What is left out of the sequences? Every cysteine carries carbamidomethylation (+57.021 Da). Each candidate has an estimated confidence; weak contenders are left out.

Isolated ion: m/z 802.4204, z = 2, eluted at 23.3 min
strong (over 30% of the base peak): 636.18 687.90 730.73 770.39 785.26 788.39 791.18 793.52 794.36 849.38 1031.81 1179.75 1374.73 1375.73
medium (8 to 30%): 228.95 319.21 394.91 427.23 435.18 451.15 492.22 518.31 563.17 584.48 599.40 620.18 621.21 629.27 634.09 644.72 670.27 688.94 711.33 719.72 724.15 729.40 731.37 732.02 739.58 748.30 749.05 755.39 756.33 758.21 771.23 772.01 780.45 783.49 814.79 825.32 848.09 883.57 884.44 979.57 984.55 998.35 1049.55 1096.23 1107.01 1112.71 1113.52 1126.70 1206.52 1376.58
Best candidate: TKPVEAETKGAGPATF
Probability: 0.99
Cleavages seen: 9 of 15
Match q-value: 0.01
Measured neutral mass: 1602.826 Da
Order not shown by the fragments: T1-K2, P3-E5, A6-E7, A14-F16
Assigned peaks: y4 at 435.18, y5 at 492.22, y6 at 563.17, y7 at 620.18, y8 at 748.30, y9 at 849.38, y11 at 1049.55, y14 at 1374.73, y14(2+) at 687.90, b7 at 755.39, b9 at 984.55, b11 at 1112.71, b13(2+) at 634.09, y8-NH3 at 731.37, precursor-H2O(2+) at 793.52, b7 iso1 at 756.33, b11 iso1 at 1113.52

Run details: Organism(s): Homo sapiens. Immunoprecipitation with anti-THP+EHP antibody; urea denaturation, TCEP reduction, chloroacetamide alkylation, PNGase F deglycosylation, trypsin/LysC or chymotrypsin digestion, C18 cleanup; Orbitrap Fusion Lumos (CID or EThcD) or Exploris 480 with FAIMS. The sample: method: Orbitrap Fusion Lumos, chymotrypsin digest, CID. Proteins were proteolysed with chymotrypsin. The method of fragmentation was CID. Fragment tolerance: 0.5 m/z.